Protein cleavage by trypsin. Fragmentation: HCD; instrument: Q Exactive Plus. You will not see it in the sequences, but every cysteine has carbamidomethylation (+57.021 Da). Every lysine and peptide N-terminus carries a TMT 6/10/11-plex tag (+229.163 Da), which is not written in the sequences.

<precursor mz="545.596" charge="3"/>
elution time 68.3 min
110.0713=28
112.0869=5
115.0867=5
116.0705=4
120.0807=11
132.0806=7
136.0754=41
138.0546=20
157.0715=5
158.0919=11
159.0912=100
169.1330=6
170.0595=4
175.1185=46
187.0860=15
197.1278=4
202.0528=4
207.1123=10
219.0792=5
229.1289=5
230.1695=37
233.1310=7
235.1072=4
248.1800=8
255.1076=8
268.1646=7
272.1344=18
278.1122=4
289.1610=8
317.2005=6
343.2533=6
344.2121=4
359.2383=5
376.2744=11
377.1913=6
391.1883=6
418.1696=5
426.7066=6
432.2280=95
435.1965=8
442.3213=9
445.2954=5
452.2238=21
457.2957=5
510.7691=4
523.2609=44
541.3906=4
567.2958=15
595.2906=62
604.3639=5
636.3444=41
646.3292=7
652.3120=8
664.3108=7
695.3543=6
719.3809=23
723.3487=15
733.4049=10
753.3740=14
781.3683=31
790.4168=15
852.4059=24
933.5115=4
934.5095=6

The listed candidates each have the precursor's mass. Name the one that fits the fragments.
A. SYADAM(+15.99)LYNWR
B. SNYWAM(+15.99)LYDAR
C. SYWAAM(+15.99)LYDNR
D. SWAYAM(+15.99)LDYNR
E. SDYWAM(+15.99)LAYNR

Result: E, SDYWAM(+15.99)LAYNR. Matched b and y ions: 2 for A, 2 for B, 3 for C, 4 for D and 10 for E.

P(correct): 0.99
Assignments: [(112.0869, "immonium R-NH3"), (136.0754, "immonium Y"), (158.0919, "y1-NH3"), (159.0912, "immonium W"), (175.1185, "y1"), (207.1123, "AY-CO internal"), (219.0792, "AM(+15.99) internal"), (230.1695, "tag ion"), (235.1072, "AY internal"), (272.1344, "y2-NH3"), (278.1122, "YN internal"), (289.1610, "y2"), (317.2005, "b1"), (432.2280, "b2"), (435.1965, "y3-NH3"), (452.2238, "y3"), (523.2609, "y4"), (567.2958, "a3"), (595.2906, "b3"), (636.3444, "y5"), (719.3809, "y6-CH4SO"), (753.3740, "a4"), (781.3683, "b4"), (790.4168, "y7-CH4SO"), (852.4059, "b5")]